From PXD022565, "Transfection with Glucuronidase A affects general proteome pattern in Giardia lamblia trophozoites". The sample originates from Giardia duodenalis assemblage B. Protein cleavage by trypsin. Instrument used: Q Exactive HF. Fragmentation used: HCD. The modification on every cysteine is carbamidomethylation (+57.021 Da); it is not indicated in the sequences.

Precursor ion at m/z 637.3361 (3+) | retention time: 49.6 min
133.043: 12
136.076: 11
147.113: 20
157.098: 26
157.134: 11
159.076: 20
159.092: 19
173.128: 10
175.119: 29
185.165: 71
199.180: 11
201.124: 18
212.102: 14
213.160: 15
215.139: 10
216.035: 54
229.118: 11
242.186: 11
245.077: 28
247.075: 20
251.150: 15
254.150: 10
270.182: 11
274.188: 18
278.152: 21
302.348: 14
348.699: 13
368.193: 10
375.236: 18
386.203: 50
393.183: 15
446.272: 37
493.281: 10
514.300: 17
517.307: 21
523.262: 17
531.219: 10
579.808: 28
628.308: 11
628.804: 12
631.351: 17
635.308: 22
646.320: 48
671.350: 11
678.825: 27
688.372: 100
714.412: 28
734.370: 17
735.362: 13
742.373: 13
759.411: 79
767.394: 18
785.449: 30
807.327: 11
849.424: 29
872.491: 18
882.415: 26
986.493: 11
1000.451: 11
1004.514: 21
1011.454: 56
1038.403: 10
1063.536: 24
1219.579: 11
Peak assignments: y1 at 147.113, a2 at 185.165, b2 at 213.160, y2 at 278.152, y3 at 393.183, b9-H2O²⁺ at 523.262, b10-H2O²⁺ at 579.808, y5 at 635.308, y11²⁺ at 678.825, y6 at 734.370, y12²⁺ at 735.362, b13²⁺ at 759.411, y14²⁺ at 849.424, b9 at 1063.536, y10 at 1219.579
Best candidate: LVDLLHENELVLEDMK (99%)
Calculated monoisotopic mass: 1908.9867 Da; Error: -0.1 ppm; Bonds covered: 10 of 15; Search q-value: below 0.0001; Order not shown by the fragments: L1-V2, D3-L4, E7-E9, L12-E13